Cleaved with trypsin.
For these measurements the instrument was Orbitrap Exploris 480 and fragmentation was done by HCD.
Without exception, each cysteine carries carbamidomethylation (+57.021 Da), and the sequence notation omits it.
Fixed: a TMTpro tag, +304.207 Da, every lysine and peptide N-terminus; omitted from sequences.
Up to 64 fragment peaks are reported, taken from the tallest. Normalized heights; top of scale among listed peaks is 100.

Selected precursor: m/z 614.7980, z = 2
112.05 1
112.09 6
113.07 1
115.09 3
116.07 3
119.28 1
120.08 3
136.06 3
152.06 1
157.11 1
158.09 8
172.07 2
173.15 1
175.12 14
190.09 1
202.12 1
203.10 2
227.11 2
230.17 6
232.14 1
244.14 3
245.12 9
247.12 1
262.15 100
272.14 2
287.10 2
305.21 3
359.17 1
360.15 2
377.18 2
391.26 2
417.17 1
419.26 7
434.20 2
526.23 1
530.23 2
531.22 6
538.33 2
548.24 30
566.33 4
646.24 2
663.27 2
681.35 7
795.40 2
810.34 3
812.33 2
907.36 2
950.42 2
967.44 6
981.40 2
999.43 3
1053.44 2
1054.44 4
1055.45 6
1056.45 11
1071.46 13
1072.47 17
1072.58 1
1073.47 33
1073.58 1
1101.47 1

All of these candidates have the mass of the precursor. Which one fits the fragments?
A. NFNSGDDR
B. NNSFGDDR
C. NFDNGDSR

Option: C; peptide: NFDNGDSR.

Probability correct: 99%
Peak identities: 175.12 = y1 | 262.15 = y2 | 377.18 = y3 | 434.20 = y4 | 548.24 = y5 | 663.27 = y6 | 810.34 = y7 | 419.26 = b1 | 566.33 = b2 | 681.35 = b3 | 795.40 = b4 | 967.44 = b6 | 157.11 = y1-H2O | 158.09 = y1-NH3 | 244.14 = y2-H2O | 245.12 = y2-NH3 | 359.17 = y3-H2O | 360.15 = y3-NH3 | 417.17 = y4-NH3 | 530.23 = y5-H2O | 531.22 = y5-NH3 | 646.24 = y6-NH3 | 950.42 = b6-NH3 | 391.26 = a1 | 538.33 = a2 | 172.07 = internal NG | 287.10 = internal DNG | 112.09 = imm. R-NH3 | 120.08 = imm. F | 305.21 = cleaved tag